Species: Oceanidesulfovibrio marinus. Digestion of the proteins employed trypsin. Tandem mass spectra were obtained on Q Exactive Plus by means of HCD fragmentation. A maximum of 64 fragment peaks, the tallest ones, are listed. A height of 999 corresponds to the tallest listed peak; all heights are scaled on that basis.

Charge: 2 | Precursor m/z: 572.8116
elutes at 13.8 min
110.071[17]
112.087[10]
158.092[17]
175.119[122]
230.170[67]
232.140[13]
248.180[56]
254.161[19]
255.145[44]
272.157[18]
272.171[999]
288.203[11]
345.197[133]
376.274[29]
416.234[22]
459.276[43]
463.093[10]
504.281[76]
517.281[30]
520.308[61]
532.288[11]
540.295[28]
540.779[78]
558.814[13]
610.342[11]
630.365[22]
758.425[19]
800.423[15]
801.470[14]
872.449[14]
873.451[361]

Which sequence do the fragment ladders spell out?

Precursor record: m/z 572.8116 | charge 2+ | neutral mass 1143.609 Da.

Reading from the C-terminal end, the y series starts at water plus a proton (19.018):
y1 175.119: +156.101 = R
y2 272.171: +97.052 = P
y ion 800.423: +528.252 = an unresolved gap
From the final y ion to the full peptide (MH+): 344.19 = D with the terminal +229.16

b series, read from the N-terminus, starting from a proton (1.007):
b1 345.197: +344.190 = D with the terminal +229.16
b2 416.234: +71.037 = A
b3 517.281: +101.047 = T
b4 630.365: +113.084 = L/I
b5 758.425: +128.060 = Q
b6 873.451: +115.026 = D
From: last b ion; to: whole peptide (MH+ - H2O); difference: 253.15 = a gap that fits P + R (order open)

So the match is [TMT6plex]-DATLQDPR, and its mass works out to 1143.609 Da. The ladders do not distinguish L from I.

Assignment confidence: 0.99
Peak assignments: y(1) (175.119), y(2) (272.171), y(7) (800.423), b(1) (345.197), b(2) (416.234), b(3) (517.281), b(4) (630.365), b(5) (758.425), b(6) (873.451), y(1)-NH3 (158.092), y(2)-H2O (254.161), y(2)-NH3 (255.145), R-NH3 immonium (112.087), cleaved tag (230.170)